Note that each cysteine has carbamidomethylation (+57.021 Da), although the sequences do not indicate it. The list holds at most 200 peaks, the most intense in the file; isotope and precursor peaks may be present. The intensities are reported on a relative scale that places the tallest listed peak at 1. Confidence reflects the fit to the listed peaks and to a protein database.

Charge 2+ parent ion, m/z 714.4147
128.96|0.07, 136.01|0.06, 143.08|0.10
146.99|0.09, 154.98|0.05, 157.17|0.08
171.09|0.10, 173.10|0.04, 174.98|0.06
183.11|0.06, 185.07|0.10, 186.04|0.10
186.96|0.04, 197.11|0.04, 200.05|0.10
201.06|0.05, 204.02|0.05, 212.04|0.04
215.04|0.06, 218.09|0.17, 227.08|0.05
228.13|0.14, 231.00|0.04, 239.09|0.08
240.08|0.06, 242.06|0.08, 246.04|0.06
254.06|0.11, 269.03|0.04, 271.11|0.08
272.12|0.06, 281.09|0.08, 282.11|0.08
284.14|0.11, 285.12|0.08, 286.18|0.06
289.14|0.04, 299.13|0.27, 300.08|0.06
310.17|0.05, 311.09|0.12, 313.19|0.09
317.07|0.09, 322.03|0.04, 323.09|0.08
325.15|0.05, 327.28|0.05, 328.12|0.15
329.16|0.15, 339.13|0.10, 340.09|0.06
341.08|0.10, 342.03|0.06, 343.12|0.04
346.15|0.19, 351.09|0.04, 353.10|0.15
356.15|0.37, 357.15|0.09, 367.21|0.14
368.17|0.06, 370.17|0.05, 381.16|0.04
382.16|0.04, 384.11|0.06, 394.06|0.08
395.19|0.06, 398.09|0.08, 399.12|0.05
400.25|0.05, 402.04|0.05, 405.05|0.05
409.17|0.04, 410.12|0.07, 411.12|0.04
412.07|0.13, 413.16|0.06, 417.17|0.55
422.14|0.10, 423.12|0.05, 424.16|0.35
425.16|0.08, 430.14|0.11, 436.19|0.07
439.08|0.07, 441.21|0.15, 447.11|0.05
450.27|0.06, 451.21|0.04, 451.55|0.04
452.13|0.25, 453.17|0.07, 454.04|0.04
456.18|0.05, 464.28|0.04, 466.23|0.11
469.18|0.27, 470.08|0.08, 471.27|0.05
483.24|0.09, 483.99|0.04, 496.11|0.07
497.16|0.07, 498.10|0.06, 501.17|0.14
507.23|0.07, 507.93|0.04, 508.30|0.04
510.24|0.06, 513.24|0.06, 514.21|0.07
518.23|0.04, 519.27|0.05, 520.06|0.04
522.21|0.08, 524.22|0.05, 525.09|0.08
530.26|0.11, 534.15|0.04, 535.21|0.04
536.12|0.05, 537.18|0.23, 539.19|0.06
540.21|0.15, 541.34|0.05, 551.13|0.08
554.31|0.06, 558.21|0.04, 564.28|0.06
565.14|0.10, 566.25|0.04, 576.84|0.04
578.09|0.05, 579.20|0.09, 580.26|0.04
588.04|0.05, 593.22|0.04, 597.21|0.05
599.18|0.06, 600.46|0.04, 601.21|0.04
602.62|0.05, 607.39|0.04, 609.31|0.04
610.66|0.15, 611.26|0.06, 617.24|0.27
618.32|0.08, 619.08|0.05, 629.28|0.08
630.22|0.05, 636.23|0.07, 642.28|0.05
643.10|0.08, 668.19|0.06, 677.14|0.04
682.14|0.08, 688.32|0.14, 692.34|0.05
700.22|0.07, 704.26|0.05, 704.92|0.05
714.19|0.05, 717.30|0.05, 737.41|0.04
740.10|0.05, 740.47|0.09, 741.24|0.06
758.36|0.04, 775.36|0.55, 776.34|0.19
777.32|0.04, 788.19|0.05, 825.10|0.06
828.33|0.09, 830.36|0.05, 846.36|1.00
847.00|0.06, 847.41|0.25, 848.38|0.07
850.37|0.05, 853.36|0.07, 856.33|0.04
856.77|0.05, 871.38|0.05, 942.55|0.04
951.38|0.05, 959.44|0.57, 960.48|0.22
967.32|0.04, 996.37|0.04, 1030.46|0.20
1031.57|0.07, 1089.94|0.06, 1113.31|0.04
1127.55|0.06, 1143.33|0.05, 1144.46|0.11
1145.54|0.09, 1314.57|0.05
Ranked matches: {"LGINAIASASIAQAK": "99%"}
Mods: none; Formula: C62H110N18O20; Calculated monoisotopic mass: 1426.8144 Da; Precursor mass error: +0.3 ppm; Bonds covered: 13 of 14; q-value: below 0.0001; Taxon: Trichodesmium erythraeum; Observed mass: 1426.815 Da
Identified fragments:
* 846.36 = y9+
* 959.44 = y10+
* 775.36 = y8+
* 417.17 = y4+
* 424.16 = y9++
* 469.18 = b5+
* 617.24 = y6+
* 452.13 = b5-NH3+
* 960.48 = y10+ isotope
* 1030.46 = y11+
* 776.34 = y8+ isotope
* 346.15 = y3+
* 218.09 = y2+
* 441.21 = a5+
* 328.12 = y3-H2O+
* 688.32 = y7+
* 284.14 = b3+
* 530.26 = y5+
* 1144.46 = y12+
* 171.09 = b2+
* 143.08 = a2+
* 200.05 = y2-H2O+
* 740.47 = b8+
* 146.99 = y1+
* 828.33 = y9-H2O+
* 1145.54 = y12+ isotope
* 629.28 = y13++
* 398.09 = b4+
* 470.08 = b5+ isotope
* 618.32 = y6+ isotope
* 1031.57 = y11+ isotope
* 453.17 = b5-NH3+ isotope
* 554.31 = a6+
* 1127.55 = y12-NH3+
* 513.24 = y5-NH3+
* 564.28 = b6-H2O+
* 370.17 = a4+
* 758.36 = y8-NH3+
* 381.16 = b4-NH3+

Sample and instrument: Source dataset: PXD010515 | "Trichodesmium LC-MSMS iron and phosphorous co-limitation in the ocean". The biological source of the sample is Trichodesmium erythraeum IMS101. Recorded for this sample: strain: IMS101. Digestion protease: trypsin. Source instrument: Orbitrap Fusion. Fragment masses are of low resolution, good to about 0.5 m/z.